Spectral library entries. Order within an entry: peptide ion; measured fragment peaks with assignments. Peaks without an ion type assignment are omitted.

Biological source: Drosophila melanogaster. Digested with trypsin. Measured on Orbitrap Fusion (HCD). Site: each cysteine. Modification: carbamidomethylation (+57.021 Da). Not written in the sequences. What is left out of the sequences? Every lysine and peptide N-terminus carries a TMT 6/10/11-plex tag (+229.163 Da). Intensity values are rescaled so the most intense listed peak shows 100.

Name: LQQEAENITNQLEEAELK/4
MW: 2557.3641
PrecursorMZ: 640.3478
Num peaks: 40
173.092 11 int(EA-CO)
183.076 5 int(EA-H2O)
187.144 11 int(IT-CO)
197.128 13 int(IT-H2O)
200.139 9 int(NI-CO)
201.087 20 int(EA)
215.139 11 int(IT)
216.098 10 int(TN)
226.082 15 int(EN-H2O)
228.134 7 int(NI)
230.170 30 cleaved tag
241.081 15 int(EE-H2O)
243.108 13 int(NQ)
244.092 7 int(EN)
259.092 6 int(EE)
312.119 7 int(EAE-H2O)
315.128 5 int(AEN)
315.259 7 a1
330.129 5 int(EAE)
343.253 29 b1
344.156 16 int(TNQ)
376.275 100 y1
471.313 45 b2
489.360 70 y2
571.375 10 a3
599.371 45 b3
618.402 42 y3
689.439 32 y4
700.417 15 a4
728.413 59 b4
771.455 6 a5
799.451 34 b5
818.480 20 y5
900.499 6 a6
928.494 36 b6
947.523 23 y6
1014.539 8 a7
1042.534 40 b7
1060.606 10 y7
1155.619 10 b8
Reliability: confident, 99%

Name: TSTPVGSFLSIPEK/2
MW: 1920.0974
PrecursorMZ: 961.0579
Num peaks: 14
120.081 16 imm F
230.170 92 cleaved tag
376.275 85 y1
418.250 15 b2
491.304 9 a3
519.296 26 b3
602.370 100 y3
802.488 12 y5
859.473 13 b7
1006.543 14 b8
1119.619 11 b9
1188.647 10 b10-H2O
1206.660 17 b10
1319.736 11 b11
Reliability: confident, 99%

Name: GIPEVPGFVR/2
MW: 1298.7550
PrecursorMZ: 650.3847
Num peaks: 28
120.081 31 imm F
155.081 21 int(PG)
158.092 15 y1-NH3
175.119 55 y1
199.108 7 int(PE-CO)
227.102 20 int(PE)
230.169 61 cleaved tag
257.160 8 y2-NH3
259.197 14 a1
274.187 8 y2
287.191 58 b1
302.150 33 int(PGF)
326.171 13 int(PEV)
372.280 57 a2
400.275 61 b2
401.219 18 int(VPGF)
558.303 31 y5-NH3
575.329 28 y5
598.376 12 a4
626.370 57 b4
674.398 40 y6
697.444 15 a5
725.439 35 b5
803.444 5 y7
879.514 17 b7
900.493 100 y8
1013.574 9 y9
1026.585 8 b8
Reliability: confident, 99%